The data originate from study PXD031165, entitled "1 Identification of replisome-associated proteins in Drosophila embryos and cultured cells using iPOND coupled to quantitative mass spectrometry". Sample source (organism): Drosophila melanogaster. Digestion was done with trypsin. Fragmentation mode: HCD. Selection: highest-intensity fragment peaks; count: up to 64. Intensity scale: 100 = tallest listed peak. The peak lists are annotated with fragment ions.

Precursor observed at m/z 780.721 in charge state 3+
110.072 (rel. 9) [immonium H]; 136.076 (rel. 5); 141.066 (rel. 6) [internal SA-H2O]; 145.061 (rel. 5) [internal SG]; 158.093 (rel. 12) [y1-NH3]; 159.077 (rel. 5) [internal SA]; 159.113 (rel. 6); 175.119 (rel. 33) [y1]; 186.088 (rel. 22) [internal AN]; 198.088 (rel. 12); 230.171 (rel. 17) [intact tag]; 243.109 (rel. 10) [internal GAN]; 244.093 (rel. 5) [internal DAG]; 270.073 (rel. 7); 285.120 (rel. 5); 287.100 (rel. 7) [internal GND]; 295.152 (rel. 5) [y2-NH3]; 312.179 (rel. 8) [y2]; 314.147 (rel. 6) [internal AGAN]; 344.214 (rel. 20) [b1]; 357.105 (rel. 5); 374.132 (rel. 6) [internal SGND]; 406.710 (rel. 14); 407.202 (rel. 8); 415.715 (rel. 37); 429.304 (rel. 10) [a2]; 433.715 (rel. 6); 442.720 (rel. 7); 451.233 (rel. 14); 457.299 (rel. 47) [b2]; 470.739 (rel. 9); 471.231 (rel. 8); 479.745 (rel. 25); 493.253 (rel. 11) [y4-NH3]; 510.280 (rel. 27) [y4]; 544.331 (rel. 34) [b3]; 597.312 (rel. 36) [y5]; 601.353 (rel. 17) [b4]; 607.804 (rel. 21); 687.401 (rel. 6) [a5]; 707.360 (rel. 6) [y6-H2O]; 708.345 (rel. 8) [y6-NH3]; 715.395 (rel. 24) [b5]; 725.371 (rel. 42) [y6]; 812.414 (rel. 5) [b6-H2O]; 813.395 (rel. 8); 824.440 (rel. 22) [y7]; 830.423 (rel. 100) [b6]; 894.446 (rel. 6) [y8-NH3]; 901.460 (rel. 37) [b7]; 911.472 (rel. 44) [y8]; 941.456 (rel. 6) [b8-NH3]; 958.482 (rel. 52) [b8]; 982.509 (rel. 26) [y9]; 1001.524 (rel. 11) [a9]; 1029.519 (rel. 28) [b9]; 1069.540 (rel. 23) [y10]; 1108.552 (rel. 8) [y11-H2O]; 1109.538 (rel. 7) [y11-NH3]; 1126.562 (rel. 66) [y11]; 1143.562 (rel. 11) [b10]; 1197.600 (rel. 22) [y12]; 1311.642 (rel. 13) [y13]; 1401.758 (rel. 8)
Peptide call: (+229.16)-NISGNDAGANAGSASVQSPTHR - very high
Formula: C91[13C]4H155N32[15N]O36
Explained intensity: 82%
Bonds covered: 20 of 21
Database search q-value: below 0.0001
Protein: MAP/microtubule affinity-regulating kinase 3 (par-1, A1ZBL9)
Residues: 583-604
Protein's organism: Drosophila melanogaster